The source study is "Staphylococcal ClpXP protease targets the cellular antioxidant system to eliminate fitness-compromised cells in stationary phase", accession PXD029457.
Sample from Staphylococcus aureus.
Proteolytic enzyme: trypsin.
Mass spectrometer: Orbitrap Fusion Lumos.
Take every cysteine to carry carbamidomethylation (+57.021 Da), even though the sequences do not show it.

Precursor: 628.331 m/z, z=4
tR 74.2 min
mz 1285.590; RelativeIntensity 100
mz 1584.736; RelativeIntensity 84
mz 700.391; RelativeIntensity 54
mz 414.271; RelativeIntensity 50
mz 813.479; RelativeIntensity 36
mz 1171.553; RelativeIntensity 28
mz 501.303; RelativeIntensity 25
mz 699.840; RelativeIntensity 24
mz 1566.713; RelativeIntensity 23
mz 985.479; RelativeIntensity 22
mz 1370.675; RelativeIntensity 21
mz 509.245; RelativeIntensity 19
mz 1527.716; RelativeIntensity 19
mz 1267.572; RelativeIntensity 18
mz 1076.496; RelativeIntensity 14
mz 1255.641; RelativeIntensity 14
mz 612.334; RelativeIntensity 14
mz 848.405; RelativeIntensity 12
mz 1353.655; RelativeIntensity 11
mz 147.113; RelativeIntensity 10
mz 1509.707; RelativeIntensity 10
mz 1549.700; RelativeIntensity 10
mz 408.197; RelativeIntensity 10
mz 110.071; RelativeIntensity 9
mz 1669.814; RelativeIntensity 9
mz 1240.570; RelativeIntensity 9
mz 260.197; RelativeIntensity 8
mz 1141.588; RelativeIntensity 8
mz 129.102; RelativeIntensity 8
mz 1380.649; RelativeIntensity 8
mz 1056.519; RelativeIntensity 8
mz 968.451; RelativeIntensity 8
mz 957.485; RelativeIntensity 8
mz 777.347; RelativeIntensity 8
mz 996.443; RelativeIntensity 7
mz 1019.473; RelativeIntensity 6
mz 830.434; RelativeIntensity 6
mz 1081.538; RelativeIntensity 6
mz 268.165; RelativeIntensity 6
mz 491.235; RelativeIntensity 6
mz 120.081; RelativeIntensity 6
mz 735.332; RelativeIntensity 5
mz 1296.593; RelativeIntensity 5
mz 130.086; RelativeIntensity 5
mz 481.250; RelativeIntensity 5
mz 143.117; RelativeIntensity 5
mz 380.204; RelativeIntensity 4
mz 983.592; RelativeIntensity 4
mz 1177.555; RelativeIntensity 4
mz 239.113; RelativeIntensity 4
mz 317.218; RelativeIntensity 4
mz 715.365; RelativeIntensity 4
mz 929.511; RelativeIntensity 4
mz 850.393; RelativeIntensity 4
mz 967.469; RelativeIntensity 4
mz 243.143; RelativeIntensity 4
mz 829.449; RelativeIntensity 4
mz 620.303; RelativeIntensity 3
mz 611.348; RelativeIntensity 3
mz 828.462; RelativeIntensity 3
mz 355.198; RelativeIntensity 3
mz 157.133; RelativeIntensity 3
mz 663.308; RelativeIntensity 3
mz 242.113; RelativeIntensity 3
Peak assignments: {"147.113": "y1", "260.197": "y2", "317.218": "y3", "414.271": "y4", "501.303": "y5", "700.391": "y7", "813.479": "y8", "983.592": "y10", "408.197": "b5", "509.245": "b6", "985.479": "b10", "1056.519": "b11", "1171.553": "b12", "1285.590": "b13", "699.840": "b14 2+", "1527.716": "b15", "1584.736": "b16", "129.102": "y1-H2O", "130.086": "y1-NH3", "611.348": "y6-H2O", "612.334": "y6-NH3", "491.235": "b6-H2O", "967.469": "b10-H2O", "1267.572": "b13-H2O", "1509.707": "b15-H2O", "1566.713": "b16-H2O", "380.204": "a5", "481.250": "a6", "957.485": "a10", "239.113": "internal HT", "242.113": "internal SPG", "268.165": "internal PGL", "355.198": "internal SPGL", "663.308": "internal PELHAD", "110.071": "Imm-H"}
Candidate peptides:
* GGGVHTPELHADNLEGILAQSPGLK: 0.99
Modifications: none; Molecular formula: C109H176N32O36; Calculated monoisotopic mass: 2509.2925 Da; Cleavages seen: 16 of 24; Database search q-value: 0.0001; Measured neutral mass: 2509.295 Da; Order not shown by the fragments: G1-H5, P7-H10, A19-Q20